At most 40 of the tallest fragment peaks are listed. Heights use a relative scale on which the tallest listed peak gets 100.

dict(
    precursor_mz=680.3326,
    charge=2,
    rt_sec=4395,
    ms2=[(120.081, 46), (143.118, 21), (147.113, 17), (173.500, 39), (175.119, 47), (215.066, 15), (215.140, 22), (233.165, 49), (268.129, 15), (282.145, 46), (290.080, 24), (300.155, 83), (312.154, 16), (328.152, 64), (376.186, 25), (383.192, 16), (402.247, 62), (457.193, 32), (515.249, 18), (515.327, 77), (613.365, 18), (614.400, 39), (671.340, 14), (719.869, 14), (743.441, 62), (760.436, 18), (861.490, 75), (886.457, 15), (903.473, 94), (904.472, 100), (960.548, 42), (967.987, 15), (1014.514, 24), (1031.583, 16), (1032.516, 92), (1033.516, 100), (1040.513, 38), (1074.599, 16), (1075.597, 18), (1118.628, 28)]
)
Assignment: [+27.9949]-EGIEC[+57.0215]EVINLR, probable
Chemical formula: C56H94N16O21S | Precursor mass error: +0.5 ppm | Matched intensity: 58% | Protein match: Pyruvate dehydrogenase E1 component subunit beta, mitochondrial (Pdhb, Q9D051) | Protein's organism: Mus musculus | Order taken from the database: E1-G2, N9-L10
Peak annotations:
904.472  y7 M+1
1033.516  y8 M+1
903.473  y7
1032.516  y8
300.155  a3
515.327  y4
328.152  b3
743.441  y6
402.247  y3
175.119  y1
614.400  y5
457.193  b4
290.080  EC[+57.0215] internal
1014.514  y8-H2O
215.066  b2

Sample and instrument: Organism(s): Mus musculus. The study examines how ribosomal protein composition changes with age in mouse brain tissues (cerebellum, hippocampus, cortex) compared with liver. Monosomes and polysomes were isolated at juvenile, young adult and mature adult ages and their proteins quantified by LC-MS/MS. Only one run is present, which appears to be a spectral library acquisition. Experimental condition: strain: CD-1 IGS. The digesting enzyme was trypsin. What were the spectra measured on? Orbitrap Fusion.